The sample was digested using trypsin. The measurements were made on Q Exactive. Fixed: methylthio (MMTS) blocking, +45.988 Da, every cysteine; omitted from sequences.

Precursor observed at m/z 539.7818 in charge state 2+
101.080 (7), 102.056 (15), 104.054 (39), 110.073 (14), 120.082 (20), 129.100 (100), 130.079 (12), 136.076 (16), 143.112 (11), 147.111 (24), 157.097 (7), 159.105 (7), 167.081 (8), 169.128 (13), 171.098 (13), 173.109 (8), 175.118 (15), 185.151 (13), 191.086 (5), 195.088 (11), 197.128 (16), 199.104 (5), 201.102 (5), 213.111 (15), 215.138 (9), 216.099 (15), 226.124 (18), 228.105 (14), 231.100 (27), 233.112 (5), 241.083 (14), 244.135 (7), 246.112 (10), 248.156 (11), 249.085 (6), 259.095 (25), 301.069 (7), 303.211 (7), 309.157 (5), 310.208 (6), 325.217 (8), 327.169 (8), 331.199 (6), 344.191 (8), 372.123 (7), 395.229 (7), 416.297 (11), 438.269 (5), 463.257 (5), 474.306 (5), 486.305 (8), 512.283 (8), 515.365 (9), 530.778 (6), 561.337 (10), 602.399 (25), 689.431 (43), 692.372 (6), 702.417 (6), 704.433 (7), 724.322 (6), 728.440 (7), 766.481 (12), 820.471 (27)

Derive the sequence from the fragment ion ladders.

Precursor record: m/z 539.7818 | charge 2+ | neutral mass 1077.549 Da.

y-ion series, C-terminus onward, starting at 19.018 (water plus a proton):
y1 147.111: +128.093 = K
y2 303.211: +156.100 = R
y3 416.297: +113.086 = L/I
y4 515.365: +99.068 = V
y5 602.399: +87.034 = S
y6 689.431: +87.032 = S
y7 820.471: +131.040 = M
Last y ion to whole peptide (MH+): 258.09 = perhaps E + E

These steps get as far as [258.09 Da]MSSVLRK, leaving the gaps open. Leu and Ile weigh the same, so both are written L.

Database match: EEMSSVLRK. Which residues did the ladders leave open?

EE weighs 258.085, for the gap of 258.09.
Calculated mass 1077.549 Da; observed 1077.549 Da.

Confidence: 99%
Matched peaks: 689.43 [y6], 104.05 [imm(M)], 820.47 [y7], 231.10 [a2], 602.40 [y5], 259.10 [b2], 147.11 [y1], 102.06 [a1], 241.08 [b2-H2O], 416.30 [y3], 515.37 [y4], 303.21 [y2], 372.12 [b3-H2O], 530.78 [precursor-H2O(2+)]